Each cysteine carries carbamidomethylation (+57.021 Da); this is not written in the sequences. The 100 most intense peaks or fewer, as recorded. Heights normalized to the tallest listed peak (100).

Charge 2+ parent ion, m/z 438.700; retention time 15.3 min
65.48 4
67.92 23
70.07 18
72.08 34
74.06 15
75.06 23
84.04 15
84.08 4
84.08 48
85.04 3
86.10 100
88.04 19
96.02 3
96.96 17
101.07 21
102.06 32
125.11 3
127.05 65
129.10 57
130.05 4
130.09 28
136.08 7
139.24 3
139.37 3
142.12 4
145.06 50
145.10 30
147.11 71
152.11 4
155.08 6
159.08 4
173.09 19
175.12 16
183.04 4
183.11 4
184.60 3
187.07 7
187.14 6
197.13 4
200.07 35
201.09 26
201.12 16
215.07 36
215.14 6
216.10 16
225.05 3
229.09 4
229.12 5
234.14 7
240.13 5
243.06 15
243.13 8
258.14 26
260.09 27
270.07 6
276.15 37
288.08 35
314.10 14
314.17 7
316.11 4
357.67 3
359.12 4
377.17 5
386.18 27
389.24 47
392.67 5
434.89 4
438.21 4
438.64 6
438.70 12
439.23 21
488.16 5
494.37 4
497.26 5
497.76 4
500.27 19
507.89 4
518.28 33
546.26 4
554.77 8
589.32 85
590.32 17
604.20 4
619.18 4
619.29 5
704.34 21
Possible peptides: unidentified
Precursor neutral mass: 875.385 Da

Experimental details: Taxon: Homo sapiens. The digest was prepared with trypsin. Spectra from Q Exactive, fragmentation method HCD.